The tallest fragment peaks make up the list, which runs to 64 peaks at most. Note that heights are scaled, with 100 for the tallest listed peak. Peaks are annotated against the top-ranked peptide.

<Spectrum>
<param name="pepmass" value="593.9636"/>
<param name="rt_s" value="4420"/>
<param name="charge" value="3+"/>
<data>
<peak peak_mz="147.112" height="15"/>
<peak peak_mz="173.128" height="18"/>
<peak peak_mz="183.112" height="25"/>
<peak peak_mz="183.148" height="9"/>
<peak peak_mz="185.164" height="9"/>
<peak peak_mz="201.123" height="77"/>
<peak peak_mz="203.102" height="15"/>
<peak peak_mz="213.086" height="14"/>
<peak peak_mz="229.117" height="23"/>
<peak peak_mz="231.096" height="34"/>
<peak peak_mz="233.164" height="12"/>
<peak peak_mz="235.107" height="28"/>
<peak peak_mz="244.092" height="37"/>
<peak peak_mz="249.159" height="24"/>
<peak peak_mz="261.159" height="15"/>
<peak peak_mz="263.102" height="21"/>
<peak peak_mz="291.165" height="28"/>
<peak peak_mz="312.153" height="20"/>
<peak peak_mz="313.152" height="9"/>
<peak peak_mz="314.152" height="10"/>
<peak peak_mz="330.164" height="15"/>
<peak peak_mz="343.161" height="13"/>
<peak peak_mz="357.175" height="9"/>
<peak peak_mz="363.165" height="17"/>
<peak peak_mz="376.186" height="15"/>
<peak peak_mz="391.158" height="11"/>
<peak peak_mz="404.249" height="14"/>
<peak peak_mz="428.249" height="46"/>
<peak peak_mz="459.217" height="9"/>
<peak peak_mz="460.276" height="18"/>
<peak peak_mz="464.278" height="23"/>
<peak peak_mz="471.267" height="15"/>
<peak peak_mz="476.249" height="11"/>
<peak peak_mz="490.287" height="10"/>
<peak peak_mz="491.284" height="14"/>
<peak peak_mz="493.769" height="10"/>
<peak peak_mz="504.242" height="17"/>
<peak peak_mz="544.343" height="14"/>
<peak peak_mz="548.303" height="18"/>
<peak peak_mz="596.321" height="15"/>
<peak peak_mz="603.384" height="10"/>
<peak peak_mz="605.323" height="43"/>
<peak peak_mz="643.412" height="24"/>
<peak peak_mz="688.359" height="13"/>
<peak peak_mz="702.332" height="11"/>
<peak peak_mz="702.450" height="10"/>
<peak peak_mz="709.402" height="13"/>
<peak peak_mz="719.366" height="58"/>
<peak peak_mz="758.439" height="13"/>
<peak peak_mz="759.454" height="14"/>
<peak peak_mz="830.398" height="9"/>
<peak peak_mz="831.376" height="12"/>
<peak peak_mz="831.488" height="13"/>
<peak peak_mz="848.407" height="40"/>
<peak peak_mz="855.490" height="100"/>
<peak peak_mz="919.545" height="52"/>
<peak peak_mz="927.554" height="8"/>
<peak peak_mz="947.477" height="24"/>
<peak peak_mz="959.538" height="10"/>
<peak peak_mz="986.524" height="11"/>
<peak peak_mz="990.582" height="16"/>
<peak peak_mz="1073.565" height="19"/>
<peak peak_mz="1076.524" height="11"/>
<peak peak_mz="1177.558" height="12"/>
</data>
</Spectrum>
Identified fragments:
147.112	y1 +K
291.165	y3 +GS
404.249	y4 +L
491.284	y5 +S
548.303	y6 +G
605.323	y7 +G
719.366	y8 +N
848.407	y9 +E
947.477	y10 +V
1076.524	y11 +E
1177.558	y12 +T
244.092	b3 +GAD
391.158	b4 +F
504.242	b5 +L
830.398	y9-H2O
831.376	y9-NH3
363.165	a4
476.249	a5
312.153	internal VTE-H2O
330.164	internal VTE
343.161	internal VEN
376.186	internal DFL
Peptide candidates: {"GADFLVTEVENGGSLGSK": "99%"}
Modified residues: none
Formula: C76H122N20O29
Monoisotopic mass: 1778.8687 Da
Matched intensity: 35%
Bonds covered: 14 of 17
From protein: Pyruvate kinase PKM (PKM, P14618)
Residues: 189-206
Taxon: Homo sapiens
Order not fixed by the main ion series: G1-D3, G16-S17

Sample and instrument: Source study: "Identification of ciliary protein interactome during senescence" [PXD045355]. Source species: Homo sapiens. Conditions of this sample: strain: RPTEC/TERT1; material: renal proximal tubular epithelial cells; genotype: APEX2 only; extract: streptavidin enrichment of biotinylated proteins. Enzymatic digestion was performed using trypsin. The instrument used was Q Exactive.